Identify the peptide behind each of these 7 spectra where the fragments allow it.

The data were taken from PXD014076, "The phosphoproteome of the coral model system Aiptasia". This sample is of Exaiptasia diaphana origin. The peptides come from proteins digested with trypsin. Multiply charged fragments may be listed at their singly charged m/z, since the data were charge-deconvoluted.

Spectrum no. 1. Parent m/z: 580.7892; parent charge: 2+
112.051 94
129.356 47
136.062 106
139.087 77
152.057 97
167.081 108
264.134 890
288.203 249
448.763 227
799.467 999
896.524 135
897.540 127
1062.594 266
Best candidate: S[Phospho]PPPLVSDLR
Confidence: probable
Peak annotations: 167.081 b2-H3PO4, 264.134 b3-H3PO4, 288.203 y2, 448.763 y8 2+, 799.467 y7, 896.524 y8

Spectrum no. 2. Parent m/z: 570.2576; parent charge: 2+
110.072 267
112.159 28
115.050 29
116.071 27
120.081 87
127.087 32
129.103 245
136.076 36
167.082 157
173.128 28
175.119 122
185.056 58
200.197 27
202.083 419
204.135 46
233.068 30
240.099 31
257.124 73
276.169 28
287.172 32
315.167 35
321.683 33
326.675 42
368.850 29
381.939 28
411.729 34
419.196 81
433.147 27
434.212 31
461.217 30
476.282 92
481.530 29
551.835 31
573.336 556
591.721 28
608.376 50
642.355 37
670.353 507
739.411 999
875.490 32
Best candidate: SNTPS[Phospho]PSLTR
Confidence: secure
Peak annotations: 175.119 y1, 185.056 b2-NH3, 202.083 b2, 276.169 y2, 287.172 y5 2+, 321.683 y6-H3PO4 2+, 419.196 y7 2+, 476.282 y4, 573.336 y5, 642.355 y6-H3PO4, 739.411 y7-H3PO4

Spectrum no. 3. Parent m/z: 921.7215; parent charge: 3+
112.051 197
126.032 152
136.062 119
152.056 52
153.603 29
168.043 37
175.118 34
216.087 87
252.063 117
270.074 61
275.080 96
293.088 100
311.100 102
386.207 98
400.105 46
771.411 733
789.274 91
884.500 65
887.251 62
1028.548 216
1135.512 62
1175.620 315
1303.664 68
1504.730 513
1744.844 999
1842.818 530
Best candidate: QGS[Phospho]RNS[Phospho]NPEDNTQFGSLPLQNSGR
Confidence: favoured
Alternative assignments: QGSRNS[Phospho]NPEDNT[Phospho]QFGSLPLQNSGR (outside chance); QGS[Phospho]RNSNPEDNT[Phospho]QFGSLPLQNSGR (outside chance)
Peak annotations for the leading candidate: 175.118 y1, 386.207 y7 2+, 771.411 y7, 884.500 y8, 887.251 b7-NH3, 1028.548 y10, 1175.620 y11, 1303.664 y12, 1744.844 y16-H2O

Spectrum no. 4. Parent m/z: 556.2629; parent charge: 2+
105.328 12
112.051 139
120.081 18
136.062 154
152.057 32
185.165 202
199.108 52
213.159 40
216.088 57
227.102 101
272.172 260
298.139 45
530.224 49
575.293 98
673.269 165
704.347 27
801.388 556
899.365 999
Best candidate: VLPEAYS[Phospho]PR
Confidence: probable
Peak annotations: 185.165 a2, 199.108 internal PE-CO, 213.159 b2, 227.102 internal PE, 272.172 y2, 298.139 internal PEA, 575.293 y5-H3PO4, 673.269 y5, 704.347 y6-H3PO4, 801.388 y7-H3PO4, 899.365 y7

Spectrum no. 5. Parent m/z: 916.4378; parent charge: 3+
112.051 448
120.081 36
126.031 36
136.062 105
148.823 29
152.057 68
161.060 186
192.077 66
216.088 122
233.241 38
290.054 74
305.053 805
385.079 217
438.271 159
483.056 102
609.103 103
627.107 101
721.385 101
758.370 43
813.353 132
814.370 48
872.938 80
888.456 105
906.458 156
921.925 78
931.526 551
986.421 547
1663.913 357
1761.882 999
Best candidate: KDSS[Phospho]EVFIPPVS[Phospho]PSSVPLPDAPPPK
Confidence: outside chance
Alternative assignments: KDS[Phospho]SEVFIPPVS[Phospho]PSSVPLPDAPPPK (outside chance); KDSS[Phospho]EVFIPPVSPS[Phospho]SVPLPDAPPPK (outside chance); KDSS[Phospho]EVFIPPVSPSS[Phospho]VPLPDAPPPK (outside chance)
Peak annotations for the leading candidate: 120.081 F immonium, 438.271 y4, 721.385 y7, 872.938 y17-NH3 2+, 931.526 y9, 986.421 b8, 1663.913 y17-H3PO4, 1761.882 y17

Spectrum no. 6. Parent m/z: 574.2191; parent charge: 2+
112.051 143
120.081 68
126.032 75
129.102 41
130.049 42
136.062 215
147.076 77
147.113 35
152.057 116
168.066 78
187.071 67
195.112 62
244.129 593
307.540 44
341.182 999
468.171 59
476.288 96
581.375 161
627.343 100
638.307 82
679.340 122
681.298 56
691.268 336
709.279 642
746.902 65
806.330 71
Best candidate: DADS[Phospho]PPGSPPQ
Confidence: probable
Alternative assignments: DADSPPGS[Phospho]PPQ (outside chance)
Peak annotations for the leading candidate: 130.049 y1-NH3, 147.076 y1, 187.071 b2, 195.112 internal PP, 244.129 y2, 341.182 y3, 468.171 b5-H3PO4, 679.340 y7, 709.279 b8-H3PO4, 806.330 b9-H3PO4

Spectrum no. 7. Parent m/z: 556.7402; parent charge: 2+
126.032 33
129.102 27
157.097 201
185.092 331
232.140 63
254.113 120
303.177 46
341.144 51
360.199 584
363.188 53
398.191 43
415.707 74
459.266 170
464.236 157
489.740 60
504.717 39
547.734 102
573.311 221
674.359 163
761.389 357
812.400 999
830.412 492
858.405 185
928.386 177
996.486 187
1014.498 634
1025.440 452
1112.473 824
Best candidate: SPS[Phospho]STNVGAGR
Confidence: secure
Peak annotations: 157.097 a2, 185.092 b2, 232.140 y2, 254.113 b3-H3PO4, 303.177 y3, 341.144 b4-H3PO4, 360.199 y4, 415.707 y9-H3PO4 2+, 459.266 y5, 464.236 y10-H3PO4 2+, 547.734 precursor-H2O 2+, 573.311 y6, 674.359 y7, 761.389 y8, 830.412 y9-H3PO4, 928.386 y9, 1025.440 y10, 1112.473 precursor